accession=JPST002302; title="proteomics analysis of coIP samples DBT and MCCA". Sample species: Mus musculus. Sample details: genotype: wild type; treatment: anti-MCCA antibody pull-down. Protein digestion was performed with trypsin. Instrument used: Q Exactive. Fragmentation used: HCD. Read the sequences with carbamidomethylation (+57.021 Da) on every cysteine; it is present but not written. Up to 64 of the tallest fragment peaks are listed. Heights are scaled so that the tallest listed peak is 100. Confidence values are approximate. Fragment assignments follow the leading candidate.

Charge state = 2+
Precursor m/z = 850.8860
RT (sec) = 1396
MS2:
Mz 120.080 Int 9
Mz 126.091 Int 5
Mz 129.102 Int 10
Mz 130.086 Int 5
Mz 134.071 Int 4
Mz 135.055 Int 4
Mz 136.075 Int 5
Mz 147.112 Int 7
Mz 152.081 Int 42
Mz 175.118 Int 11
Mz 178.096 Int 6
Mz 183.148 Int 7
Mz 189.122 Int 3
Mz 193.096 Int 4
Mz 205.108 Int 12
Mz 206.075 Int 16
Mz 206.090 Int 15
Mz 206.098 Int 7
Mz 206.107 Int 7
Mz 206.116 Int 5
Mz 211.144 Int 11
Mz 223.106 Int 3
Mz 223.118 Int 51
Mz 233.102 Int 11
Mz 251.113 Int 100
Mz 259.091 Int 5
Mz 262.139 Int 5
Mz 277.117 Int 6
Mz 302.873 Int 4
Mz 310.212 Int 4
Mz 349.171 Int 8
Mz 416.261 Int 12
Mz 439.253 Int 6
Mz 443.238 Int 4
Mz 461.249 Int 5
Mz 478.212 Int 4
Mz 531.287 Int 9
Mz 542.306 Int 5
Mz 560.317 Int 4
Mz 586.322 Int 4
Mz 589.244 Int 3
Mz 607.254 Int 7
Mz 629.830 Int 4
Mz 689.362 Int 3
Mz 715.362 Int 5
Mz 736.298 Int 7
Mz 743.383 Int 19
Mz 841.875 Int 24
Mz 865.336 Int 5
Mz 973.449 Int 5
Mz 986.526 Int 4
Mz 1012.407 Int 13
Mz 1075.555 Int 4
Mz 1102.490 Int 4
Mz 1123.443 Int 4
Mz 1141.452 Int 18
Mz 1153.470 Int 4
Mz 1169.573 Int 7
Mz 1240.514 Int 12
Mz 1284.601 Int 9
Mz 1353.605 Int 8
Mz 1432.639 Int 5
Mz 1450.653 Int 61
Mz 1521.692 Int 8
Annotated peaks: 120.080 immonium F | 129.102 y1-18 | 130.086 y1-17 | 147.112 y1 | 152.081 a1 | 183.148 internal-PL-28 | 211.144 internal-PL | 223.118 a2 | 233.102 b2-18 | 251.113 b2 | 259.091 internal-EE | 262.139 y2 | 277.117 internal-EF | 310.212 internal-PLV | 349.171 y3 | 439.253 internal-PLVE | 443.238 b4-18 | 461.249 b4 | 478.212 y4 | 542.306 b5-18 | 560.317 b5 | 586.322 internal-PLVEF | 589.244 y5-18 | 607.254 y5 | 689.362 b6 | 715.362 internal-PLVEFE | 736.298 y6 | 841.875 precursor-18^2 | 865.336 y7 | 1012.407 y8 | 1123.443 y9-18 | 1141.452 y9 | 1240.514 y10 | 1353.605 y11 | 1432.639 y12-18 | 1450.653 y12 | 1521.692 y13
ID: [Acetyl]-HAPLVEFEEEESDK (probable, 85%); none of these (outside chance, 15%)
Formula: C74H109N17O29; Error: -0.2 ppm; Matched intensity: 72%; Bonds covered: 13 of 13; Precursor neutral mass: 1699.757 Da; Order not shown by the fragments: none